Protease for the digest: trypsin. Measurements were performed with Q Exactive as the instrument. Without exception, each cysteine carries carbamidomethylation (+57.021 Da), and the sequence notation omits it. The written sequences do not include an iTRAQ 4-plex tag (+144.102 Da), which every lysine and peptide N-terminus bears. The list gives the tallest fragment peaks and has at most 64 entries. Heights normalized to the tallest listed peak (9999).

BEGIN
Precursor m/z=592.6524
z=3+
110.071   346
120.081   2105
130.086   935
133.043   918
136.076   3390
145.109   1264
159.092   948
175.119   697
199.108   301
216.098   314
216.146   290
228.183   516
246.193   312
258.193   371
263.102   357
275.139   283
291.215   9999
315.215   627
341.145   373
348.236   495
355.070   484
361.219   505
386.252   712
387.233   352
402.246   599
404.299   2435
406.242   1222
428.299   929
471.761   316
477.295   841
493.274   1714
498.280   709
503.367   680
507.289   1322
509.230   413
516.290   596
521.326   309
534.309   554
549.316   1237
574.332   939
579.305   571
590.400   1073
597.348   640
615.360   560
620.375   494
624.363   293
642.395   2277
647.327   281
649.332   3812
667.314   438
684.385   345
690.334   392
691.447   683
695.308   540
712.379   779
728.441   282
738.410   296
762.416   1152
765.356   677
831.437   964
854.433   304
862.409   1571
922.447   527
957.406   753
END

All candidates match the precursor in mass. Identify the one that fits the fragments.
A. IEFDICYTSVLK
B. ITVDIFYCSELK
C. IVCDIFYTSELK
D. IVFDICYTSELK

A.

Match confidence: 99%
Marked peaks: {"imm. F": 120.081, "imm. C(cam)": 133.043, "imm. Y": 136.076, "intact tag": 145.109, "b1": 258.193, "int. FD": 263.102, "y1": 291.215, "b2": 387.233, "y2": 404.299, "y3": 503.367, "b3-H2O": 516.290, "b3": 534.309, "y4": 590.400, "b4": 649.332, "y5": 691.447, "b5": 762.416, "b6": 922.447}